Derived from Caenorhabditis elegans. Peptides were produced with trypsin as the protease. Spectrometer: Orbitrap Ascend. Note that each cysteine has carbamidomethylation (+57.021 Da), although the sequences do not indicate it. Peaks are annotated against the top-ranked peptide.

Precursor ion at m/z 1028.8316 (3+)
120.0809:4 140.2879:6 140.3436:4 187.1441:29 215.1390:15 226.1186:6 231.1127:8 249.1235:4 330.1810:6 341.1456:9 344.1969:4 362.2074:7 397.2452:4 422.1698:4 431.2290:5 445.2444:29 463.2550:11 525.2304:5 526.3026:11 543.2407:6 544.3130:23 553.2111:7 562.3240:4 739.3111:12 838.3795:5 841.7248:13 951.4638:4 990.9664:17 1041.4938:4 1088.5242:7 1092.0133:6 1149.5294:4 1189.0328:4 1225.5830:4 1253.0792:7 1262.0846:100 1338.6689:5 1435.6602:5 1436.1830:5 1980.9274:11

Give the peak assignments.
immonium F at 120.0809; a2 at 187.1441; b2 at 215.1390; int PQ at 226.1186; int FT-H2O at 231.1127; int FT at 249.1235; int PQD at 341.1456; b3-H2O at 344.1969; b3 at 362.2074; y3 at 422.1698; b4-H2O at 445.2444; b4 at 463.2550; int PQDTT at 543.2407; b5-H2O at 544.3130; y4 at 553.2111; b5 at 562.3240; y6 at 739.3111; y7 at 838.3795; y8 at 951.4638; y18++ at 990.9664; y19++ at 1041.4938; y9 at 1088.5242; y20++ at 1092.0133; y21++ at 1149.5294; y10 at 1225.5830; y23-H2O++ at 1253.0792; y23++ at 1262.0846; y11 at 1338.6689; y18 at 1980.9274

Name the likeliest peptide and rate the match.
TIFTVPQDTTPGATSNDLHHLVSVMCDK
Reliability: secure